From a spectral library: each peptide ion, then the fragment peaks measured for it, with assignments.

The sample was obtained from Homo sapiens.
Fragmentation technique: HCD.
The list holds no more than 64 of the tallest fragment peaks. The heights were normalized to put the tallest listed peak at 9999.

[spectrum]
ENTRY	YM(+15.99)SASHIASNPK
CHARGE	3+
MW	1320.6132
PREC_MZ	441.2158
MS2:
mz: 110.073 height: 2556 assignment: imm(H)
mz: 110.568 height: 420
mz: 119.051 height: 826
mz: 120.082 height: 887
mz: 129.104 height: 4589 assignment: y1-H2O
mz: 130.088 height: 1234 assignment: y1-NH3
mz: 131.083 height: 1070 assignment: SA-CO internal
mz: 136.077 height: 9999 assignment: imm(Y)
mz: 147.046 height: 388
mz: 147.114 height: 1560 assignment: y1
mz: 159.078 height: 389 assignment: SA internal
mz: 175.121 height: 1305
mz: 197.105 height: 291 assignment: SH-CO internal
mz: 202.089 height: 334
mz: 219.115 height: 1304
mz: 223.157 height: 301
mz: 225.100 height: 1036 assignment: SH internal
mz: 226.157 height: 1654 assignment: y2-H2O
mz: 230.083 height: 6611
mz: 239.151 height: 326
mz: 244.168 height: 4191 assignment: y2
mz: 247.110 height: 1073 assignment: b2-CH4SO
mz: 284.011 height: 415
mz: 299.012 height: 385
mz: 303.183 height: 352
mz: 311.109 height: 874 assignment: b2
mz: 338.184 height: 377 assignment: SHI internal
mz: 341.184 height: 361 assignment: y3-NH3
mz: 350.186 height: 268
mz: 355.178 height: 288
mz: 358.211 height: 984 assignment: y3
mz: 365.159 height: 903
mz: 383.172 height: 1062 assignment: SASH internal
mz: 383.717 height: 1363 assignment: y7++
mz: 398.900 height: 240
mz: 409.227 height: 456
mz: 416.575 height: 285
mz: 418.733 height: 250
mz: 422.579 height: 373
mz: 427.233 height: 1046 assignment: y8++
mz: 431.725 height: 1009
mz: 445.245 height: 1349 assignment: y4
mz: 450.248 height: 833
mz: 468.262 height: 431
mz: 496.260 height: 1021
mz: 498.267 height: 417 assignment: y5-H2O
mz: 506.269 height: 1443 assignment: y10++
mz: 516.282 height: 6064 assignment: y5
mz: 524.778 height: 335
mz: 531.289 height: 454
mz: 533.289 height: 1249
mz: 539.780 height: 279
mz: 546.625 height: 250
mz: 548.292 height: 469
mz: 567.299 height: 348
mz: 579.782 height: 350 assignment: y11++
mz: 628.349 height: 468
mz: 629.275 height: 536 assignment: b6-CH4SO
mz: 629.367 height: 3525 assignment: y6
mz: 693.275 height: 392 assignment: b6
mz: 750.360 height: 253
mz: 766.430 height: 437 assignment: y7
mz: 853.464 height: 431 assignment: y8
mz: 855.450 height: 260
Reliability: near certain, 99%

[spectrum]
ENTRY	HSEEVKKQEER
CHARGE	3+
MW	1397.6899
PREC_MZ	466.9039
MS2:
mz: 108.989 height: 1235
mz: 110.072 height: 9684 assignment: imm(H)
mz: 112.088 height: 724 assignment: imm(R-NH3)
mz: 115.088 height: 407
mz: 129.102 height: 9999
mz: 130.086 height: 879
mz: 134.993 height: 1811
mz: 147.113 height: 1598
mz: 150.989 height: 934
mz: 157.109 height: 341 assignment: y1-H2O
mz: 175.119 height: 2587 assignment: y1
mz: 189.087 height: 286 assignment: SE-CO internal
mz: 190.977 height: 1147
mz: 197.103 height: 285 assignment: a2
mz: 209.971 height: 1217
mz: 211.003 height: 4038
mz: 217.082 height: 952 assignment: SE internal
mz: 225.098 height: 2249 assignment: b2
mz: 226.997 height: 7314
mz: 241.586 height: 295
mz: 245.099 height: 777
mz: 264.097 height: 425
mz: 304.162 height: 2264 assignment: y2
mz: 313.975 height: 724
mz: 336.670 height: 313 assignment: y5-NH3++
mz: 345.182 height: 1638 assignment: y5++
mz: 346.124 height: 1254 assignment: SEE internal
mz: 354.140 height: 314 assignment: b3
mz: 409.231 height: 1055 assignment: y6++
mz: 419.725 height: 379 assignment: b7++
mz: 432.210 height: 359
mz: 433.202 height: 1591 assignment: y3
mz: 446.542 height: 655
mz: 451.881 height: 893
mz: 452.217 height: 1058
mz: 452.544 height: 305
mz: 452.884 height: 900
mz: 453.212 height: 294
mz: 457.270 height: 634
mz: 458.766 height: 1244 assignment: y7++
mz: 460.901 height: 4945 assignment: prec-H2O+++
mz: 465.174 height: 730 assignment: b4-H2O
mz: 483.186 height: 2762 assignment: b4
mz: 488.296 height: 313
mz: 523.788 height: 359
mz: 539.266 height: 306 assignment: b9-H2O++
mz: 543.255 height: 1485 assignment: y4-H2O
mz: 554.260 height: 722 assignment: a5
mz: 559.328 height: 699
mz: 561.264 height: 4766 assignment: y4
mz: 564.238 height: 643 assignment: b5-H2O
mz: 582.253 height: 1616 assignment: b5
mz: 587.807 height: 912 assignment: y9++
mz: 622.814 height: 301 assignment: y10-NH3++
mz: 631.323 height: 5233 assignment: y10++
mz: 656.337 height: 333
mz: 657.341 height: 1314
mz: 674.367 height: 299
mz: 689.358 height: 4495 assignment: y5
mz: 710.346 height: 822 assignment: b6
mz: 785.440 height: 2180
mz: 817.456 height: 1187 assignment: y6
mz: 830.445 height: 880
mz: 916.520 height: 291 assignment: y7
Reliability: near certain, 99%